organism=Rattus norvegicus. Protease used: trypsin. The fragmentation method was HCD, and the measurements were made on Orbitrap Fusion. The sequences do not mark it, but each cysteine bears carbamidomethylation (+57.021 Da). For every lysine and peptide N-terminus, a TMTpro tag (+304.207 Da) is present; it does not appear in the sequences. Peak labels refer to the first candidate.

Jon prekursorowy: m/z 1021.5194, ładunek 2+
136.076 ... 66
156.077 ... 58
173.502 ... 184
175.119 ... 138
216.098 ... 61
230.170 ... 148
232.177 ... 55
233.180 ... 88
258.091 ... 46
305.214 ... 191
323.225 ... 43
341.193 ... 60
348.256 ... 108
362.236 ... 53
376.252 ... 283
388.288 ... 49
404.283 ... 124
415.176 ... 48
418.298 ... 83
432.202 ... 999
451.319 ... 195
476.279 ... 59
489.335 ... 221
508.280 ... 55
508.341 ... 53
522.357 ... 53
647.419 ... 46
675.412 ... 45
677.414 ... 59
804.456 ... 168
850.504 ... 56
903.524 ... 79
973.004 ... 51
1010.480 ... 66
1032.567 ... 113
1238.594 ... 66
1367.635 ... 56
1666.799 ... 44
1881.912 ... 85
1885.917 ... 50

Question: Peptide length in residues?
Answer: A total of 14 residues.

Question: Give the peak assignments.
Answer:
y1: 175.119
y3: 432.202
y8: 1010.480
y10: 1238.594
y11: 1367.635
y13: 1666.799
b1: 376.252
b2: 489.335
b3: 675.412
b4: 804.456
b5: 903.524
b6: 1032.567
y3-NH3: 415.176
a1: 348.256
a3: 647.419
int(PC): 258.091
cleaved tag: 305.214

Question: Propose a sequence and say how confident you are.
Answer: ALWEVEVVQHDPCR, 90%